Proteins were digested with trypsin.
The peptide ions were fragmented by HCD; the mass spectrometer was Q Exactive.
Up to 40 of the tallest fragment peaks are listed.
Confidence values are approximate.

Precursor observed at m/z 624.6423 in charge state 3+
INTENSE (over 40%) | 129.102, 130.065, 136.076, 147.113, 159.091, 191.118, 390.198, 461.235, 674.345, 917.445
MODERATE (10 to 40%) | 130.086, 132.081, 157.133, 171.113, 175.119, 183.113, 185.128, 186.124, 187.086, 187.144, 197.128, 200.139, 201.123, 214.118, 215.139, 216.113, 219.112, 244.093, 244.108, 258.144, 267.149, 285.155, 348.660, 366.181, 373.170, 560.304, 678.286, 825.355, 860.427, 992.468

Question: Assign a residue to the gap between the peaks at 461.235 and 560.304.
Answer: Spacing 99.069 -> valine (V), residue mass 99.068.

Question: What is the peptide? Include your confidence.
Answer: FAFFNSGAIGWNVANEK
Estimated probability: 0.99

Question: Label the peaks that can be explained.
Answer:
159.091: immonium W
461.235: y4
917.445: y8
129.102: y1-H2O
674.345: y6
147.113: y1
390.198: y3
191.118: a2
560.304: y5
219.112: b2
130.086: y1-NH3
860.427: y7
157.133: AI-CO internal
258.144: y2-H2O
244.108: GW internal
185.128: AI internal
187.086: y3-NH3++
216.113: GW-CO internal
366.181: b3
186.124: NV-CO internal
244.093: NE internal
214.118: NV internal
373.170: y3-NH3
171.113: IG internal
825.355: b8-NH3
285.155: NVA internal